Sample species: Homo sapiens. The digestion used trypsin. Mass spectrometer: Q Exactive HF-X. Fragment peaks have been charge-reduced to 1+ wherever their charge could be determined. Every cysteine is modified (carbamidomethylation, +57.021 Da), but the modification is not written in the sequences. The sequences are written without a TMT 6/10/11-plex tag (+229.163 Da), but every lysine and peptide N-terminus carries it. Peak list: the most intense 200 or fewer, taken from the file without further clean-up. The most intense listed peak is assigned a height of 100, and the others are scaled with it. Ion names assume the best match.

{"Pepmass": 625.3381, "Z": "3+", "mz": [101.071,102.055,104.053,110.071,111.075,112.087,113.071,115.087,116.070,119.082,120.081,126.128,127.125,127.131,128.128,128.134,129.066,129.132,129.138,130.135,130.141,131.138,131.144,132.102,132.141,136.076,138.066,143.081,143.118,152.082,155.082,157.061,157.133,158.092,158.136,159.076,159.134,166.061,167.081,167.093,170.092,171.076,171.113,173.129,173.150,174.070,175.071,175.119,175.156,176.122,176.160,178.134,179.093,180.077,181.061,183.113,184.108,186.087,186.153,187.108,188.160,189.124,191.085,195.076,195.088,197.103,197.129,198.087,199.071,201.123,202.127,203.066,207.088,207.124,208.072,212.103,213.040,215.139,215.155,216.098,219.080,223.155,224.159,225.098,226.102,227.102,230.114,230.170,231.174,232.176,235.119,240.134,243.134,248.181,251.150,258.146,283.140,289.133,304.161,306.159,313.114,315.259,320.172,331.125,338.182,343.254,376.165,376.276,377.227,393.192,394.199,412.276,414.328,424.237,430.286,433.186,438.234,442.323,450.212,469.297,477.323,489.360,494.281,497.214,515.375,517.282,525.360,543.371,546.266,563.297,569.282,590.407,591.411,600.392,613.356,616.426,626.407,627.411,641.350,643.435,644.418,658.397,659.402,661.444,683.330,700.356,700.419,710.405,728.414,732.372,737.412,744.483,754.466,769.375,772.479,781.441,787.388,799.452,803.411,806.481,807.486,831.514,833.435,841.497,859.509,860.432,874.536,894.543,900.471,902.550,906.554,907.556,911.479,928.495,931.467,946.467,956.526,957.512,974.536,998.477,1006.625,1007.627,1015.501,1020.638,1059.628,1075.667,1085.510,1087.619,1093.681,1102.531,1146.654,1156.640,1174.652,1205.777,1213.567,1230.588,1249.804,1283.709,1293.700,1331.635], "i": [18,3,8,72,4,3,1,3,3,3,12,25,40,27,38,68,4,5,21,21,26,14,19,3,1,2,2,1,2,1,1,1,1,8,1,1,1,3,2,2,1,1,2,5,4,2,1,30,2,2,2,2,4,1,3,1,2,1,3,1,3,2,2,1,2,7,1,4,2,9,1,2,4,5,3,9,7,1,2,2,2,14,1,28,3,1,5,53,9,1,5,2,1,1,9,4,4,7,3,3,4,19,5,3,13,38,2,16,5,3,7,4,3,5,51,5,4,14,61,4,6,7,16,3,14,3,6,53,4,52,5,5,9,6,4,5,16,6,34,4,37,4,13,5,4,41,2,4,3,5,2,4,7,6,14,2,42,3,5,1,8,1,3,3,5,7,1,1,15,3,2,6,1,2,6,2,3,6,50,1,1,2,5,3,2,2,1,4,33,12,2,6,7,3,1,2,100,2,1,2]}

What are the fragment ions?
y1 +R = 175.119, y2 +M = 306.159, y3 +S = 393.192, y4 +G = 450.212, y5 +I = 563.297, y6 +H = 700.356, y7 +S = 787.388, y7^2+ = 394.199, y8 +I = 900.471, y9 +D = 1015.501, y10 +S = 1102.531, y11 +Q = 1230.588, y12 +T = 1331.635, b1 +L = 343.254, b2 +S = 430.286, b3 +L = 543.371, b4 +T = 644.418, b5 +Q = 772.479, b6 +S = 859.509, b7 +D = 974.536, b8 +I = 1087.619, b9 +S = 1174.652, y1-NH3 = 158.092, y2-NH3 = 289.133, y3-NH3 = 376.165, y4-NH3 = 433.186, y5-NH3 = 546.266, y6-NH3 = 683.330, y7-H2O = 769.375, y9-NH3 = 998.477, y10-NH3 = 1085.510, y11-NH3 = 1213.567, b2-H2O = 412.276, b3-H2O = 525.360, b5-H2O = 754.466, b6-H2O = 841.497, b7-H2O = 956.526, b7-NH3 = 957.512, b9-H2O = 1156.640, b10-H2O = 1293.700, a1 = 315.259, a3 = 515.375, a4 = 616.426, a5 = 744.483, a6 = 831.514, a8 = 1059.628, a9 = 1146.654, internal IG-CO = 143.118, internal IG = 171.113, internal SL-CO = 173.129, internal SD-CO = 175.071, internal SL-H2O = 183.113, internal SM-CO = 191.085, internal SH-CO = 197.103, internal LT-H2O = 197.129, internal QS-H2O = 198.087, internal SL = 201.123, internal SD = 203.066, internal SH-H2O = 207.088, internal TQ-H2O = 212.103, internal LT = 215.139, internal QS = 216.098, internal SM = 219.080, internal HI-CO = 223.155, internal SH = 225.098, internal TQ = 230.114, internal IGS-H2O = 240.134, internal HI = 251.150, internal IGS = 258.146, internal QSD-H2O = 313.114, internal ISH-H2O = 320.172, internal QSD = 331.125, internal ISH = 338.182, immonium Q = 101.071, immonium M = 104.053, immonium H = 110.071, immonium R-NH3 = 112.087, tag ion = 230.170, reporter ion = 126.128, reporter ion = 127.125, reporter ion = 127.131, reporter ion = 128.128, reporter ion = 128.134, reporter ion = 129.132, reporter ion = 129.138, reporter ion = 130.135, reporter ion = 130.141, reporter ion = 131.138, reporter ion = 131.144, immonium H iso1 = 111.075, reporter ion iso1 = 132.141, y1 iso1 = 176.122, internal SL iso1 = 202.127, internal HI-CO iso1 = 224.159, internal SH iso1 = 226.102, tag ion iso1 = 231.174, tag ion iso2 = 232.176

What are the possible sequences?
LSLTQSDISHIGSMR (confidence 0.99)

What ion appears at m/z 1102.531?
m/z 1102.531, ion y10, the last 10 residues (SDISHIGSMR), charge 1+.

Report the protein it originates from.
Core histone macro-H2A.2 (MACROH2A2, Q9P0M6), residues 197 to 211.

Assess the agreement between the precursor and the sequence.
Theory gives m/z 625.3383; the error is then -0.3 ppm.